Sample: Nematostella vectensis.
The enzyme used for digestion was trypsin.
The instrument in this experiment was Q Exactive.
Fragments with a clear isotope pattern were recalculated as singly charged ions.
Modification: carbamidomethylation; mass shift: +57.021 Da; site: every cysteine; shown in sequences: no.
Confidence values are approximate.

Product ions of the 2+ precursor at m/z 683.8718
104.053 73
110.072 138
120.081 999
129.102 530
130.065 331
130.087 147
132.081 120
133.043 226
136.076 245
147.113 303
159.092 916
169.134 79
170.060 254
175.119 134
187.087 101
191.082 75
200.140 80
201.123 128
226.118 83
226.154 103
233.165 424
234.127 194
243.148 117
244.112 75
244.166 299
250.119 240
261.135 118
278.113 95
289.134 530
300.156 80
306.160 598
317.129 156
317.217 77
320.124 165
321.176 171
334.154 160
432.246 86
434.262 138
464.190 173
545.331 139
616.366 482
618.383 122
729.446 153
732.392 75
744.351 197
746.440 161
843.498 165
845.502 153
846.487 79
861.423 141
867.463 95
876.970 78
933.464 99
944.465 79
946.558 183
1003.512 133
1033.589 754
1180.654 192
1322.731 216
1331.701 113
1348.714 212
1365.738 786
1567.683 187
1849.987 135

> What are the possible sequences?
WFSTVQALLSSK
Posterior probability: 0.99

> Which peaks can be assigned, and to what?
120.08 → imm(F)
159.09 → imm(W)
1033.59 → y10
306.16 → a2
129.10 → y1-H2O
147.11 → y1
1180.65 → y11
946.56 → y9
321.18 → y3
746.44 → y7
334.15 → b2
845.50 → y8
130.09 → y1-NH3
434.26 → y4
618.38 → y6

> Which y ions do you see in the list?
y1, y3, y4, y6, y7, y8, y9, y10 and y11.